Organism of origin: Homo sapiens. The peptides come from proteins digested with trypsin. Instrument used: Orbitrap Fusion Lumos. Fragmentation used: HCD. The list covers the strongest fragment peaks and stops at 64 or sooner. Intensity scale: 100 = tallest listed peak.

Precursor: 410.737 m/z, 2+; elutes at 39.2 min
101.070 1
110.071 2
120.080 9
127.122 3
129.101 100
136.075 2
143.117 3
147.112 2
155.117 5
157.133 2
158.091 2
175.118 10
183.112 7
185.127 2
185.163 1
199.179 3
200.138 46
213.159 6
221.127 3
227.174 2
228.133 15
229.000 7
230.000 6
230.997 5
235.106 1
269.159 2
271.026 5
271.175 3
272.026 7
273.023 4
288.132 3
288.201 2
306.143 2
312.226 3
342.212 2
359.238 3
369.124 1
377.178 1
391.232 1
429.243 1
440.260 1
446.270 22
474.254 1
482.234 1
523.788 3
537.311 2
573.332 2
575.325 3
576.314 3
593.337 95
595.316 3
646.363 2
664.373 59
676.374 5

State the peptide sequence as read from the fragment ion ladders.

The precursor m/z of 410.737 at charge 2+ translates to a neutral mass of 819.459 Da.

y series, C-terminal end first, starting from the mass of water plus a proton (19.018):
y1 175.118: +156.100 = R
y2 288.201: +113.083 = L/I
y3 359.238: +71.037 = A
y4 446.270: +87.032 = S
y5 593.337: +147.067 = F
y6 664.373: +71.036 = A
Final y -> MH+: 156.09 = V with the terminal +57.02

The peptide that matches is [Carbamidomethyl]-VAFSAIR, with a calculated mass of 819.460 Da. The steps do not tell L from I, so the letters chosen there are not shown by the ladders.

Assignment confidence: 0.85
Assignments: 120.080 is imm F, 129.101 is a1, 157.133 is AI-CO internal, 158.091 is y1-NH3, 175.118 is y1, 185.127 is AI internal, 200.138 is a2, 228.133 is b2, 235.106 is FS internal, 271.175 is y2-NH3, 288.132 is AFS-H2O internal, 288.201 is y2, 306.143 is AFS internal, 342.212 is y3-NH3, 359.238 is y3, 377.178 is AFSA internal, 429.243 is y4-NH3, 446.270 is y4, 575.325 is y5-H2O, 576.314 is y5-NH3, 593.337 is y5, 664.373 is y6